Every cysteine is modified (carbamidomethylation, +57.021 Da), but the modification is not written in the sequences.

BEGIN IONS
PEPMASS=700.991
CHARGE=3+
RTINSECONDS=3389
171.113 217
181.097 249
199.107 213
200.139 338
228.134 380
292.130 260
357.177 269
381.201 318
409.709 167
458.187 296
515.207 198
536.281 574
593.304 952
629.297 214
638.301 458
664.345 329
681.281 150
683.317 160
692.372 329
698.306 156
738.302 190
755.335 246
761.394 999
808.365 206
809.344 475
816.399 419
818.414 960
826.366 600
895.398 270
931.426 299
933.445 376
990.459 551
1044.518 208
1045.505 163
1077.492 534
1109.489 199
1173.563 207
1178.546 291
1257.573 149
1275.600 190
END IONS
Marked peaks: 536.281 y4, 593.304 y5 +G, 664.345 y6 +A, 761.394 y7 +P, 381.201 y7^2, 818.414 y8 +G, 409.709 y8^2, 933.445 y9 +D, 990.459 y10 +G, 1077.492 y11 +S, 1178.546 y12 +T, 1275.600 y13 +P, 638.301 y13^2, 698.306 b7, 755.335 b8 +G, 826.366 b9 +A, 1257.573 y13-H2O, 629.297 y13-H2O^2, 681.281 b7-NH3, 738.302 b8-NH3, 808.365 b9-H2O, 809.344 b9-NH3, 171.113 int(GI), 181.097 int(PT-H2O), 199.107 int(PT), 228.134 int(GIG), 357.177 int(APTS), 458.187 int(PTSGD), 515.207 int(PTSGDG)
Peptide call: NPSDNGIGAPTSGDGPAGPYTR, probability 0.99
Chemical formula: C87H133N27O34
Theoretical neutral mass: 2099.9508 Da
Explained intensity: 79%
Bond coverage: 12 of 21
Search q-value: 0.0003
Protein: Acidic mammalian chitinase (Chia, Q91XA9)
Position in protein: 275-296
Precursor neutral mass: 2099.951 Da
Order not shown by the fragments: N1-I7, P19-R22

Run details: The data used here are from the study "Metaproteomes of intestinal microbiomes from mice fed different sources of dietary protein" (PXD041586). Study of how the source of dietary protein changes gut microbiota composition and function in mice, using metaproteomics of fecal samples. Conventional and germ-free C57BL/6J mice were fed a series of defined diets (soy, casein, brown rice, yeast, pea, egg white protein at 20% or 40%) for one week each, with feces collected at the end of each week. The enzyme used for digestion was trypsin. Recorded with HCD fragmentation (instrument: Q Exactive HF).